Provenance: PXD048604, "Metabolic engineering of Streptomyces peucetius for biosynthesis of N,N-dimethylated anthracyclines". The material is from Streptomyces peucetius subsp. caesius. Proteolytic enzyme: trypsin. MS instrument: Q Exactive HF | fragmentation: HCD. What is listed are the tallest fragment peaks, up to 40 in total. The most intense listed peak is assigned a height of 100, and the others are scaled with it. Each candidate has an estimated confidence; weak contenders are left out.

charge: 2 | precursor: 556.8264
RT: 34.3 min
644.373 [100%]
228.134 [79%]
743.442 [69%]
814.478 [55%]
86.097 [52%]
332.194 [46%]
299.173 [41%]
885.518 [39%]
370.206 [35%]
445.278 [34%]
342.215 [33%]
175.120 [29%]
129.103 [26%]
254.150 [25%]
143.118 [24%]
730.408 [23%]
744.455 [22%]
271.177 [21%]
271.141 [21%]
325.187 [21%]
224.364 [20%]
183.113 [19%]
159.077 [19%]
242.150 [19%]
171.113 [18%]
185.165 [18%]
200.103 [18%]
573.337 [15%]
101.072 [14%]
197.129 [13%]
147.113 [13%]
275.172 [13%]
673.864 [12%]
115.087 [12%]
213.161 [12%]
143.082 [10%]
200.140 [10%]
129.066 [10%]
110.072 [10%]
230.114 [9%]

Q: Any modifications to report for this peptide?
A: None to report.

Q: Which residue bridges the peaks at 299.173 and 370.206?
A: The residue matching the gap of 71.033 is alanine (A), residue mass 71.037.

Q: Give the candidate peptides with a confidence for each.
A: AGVAAVAQLGGAK [0.99]

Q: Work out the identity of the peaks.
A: 644.373 -> y7, 228.134 -> b3, 743.442 -> y8, 814.478 -> y9, 86.097 -> imm. L/I, 332.194 -> y4, 299.173 -> b4, 885.518 -> y10, 370.206 -> b5, 445.278 -> y5, 342.215 -> a5, 129.103 -> y1-H2O, 143.118 -> VA-CO internal, 271.177 -> a4, 242.150 -> QL internal, 171.113 -> VA internal, 200.103 -> AQ internal, 573.337 -> y6, 101.072 -> a2, 147.113 -> y1, 275.172 -> y3, 115.087 -> AA-CO internal, 143.082 -> AA internal, 200.140 -> a3, 129.066 -> b2

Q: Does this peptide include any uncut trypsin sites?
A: There are none.

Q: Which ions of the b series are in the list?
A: b2, b3, b4 and b5.

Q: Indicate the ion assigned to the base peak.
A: Ion: y7. m/z: 644.373. Corresponds to the last 7 residues (AQLGGAK), charge 1+.

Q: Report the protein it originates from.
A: Dihydroxyacetone kinase subunit DhaL (dhaL, A0ABY6I0F1), residues 111 to 123.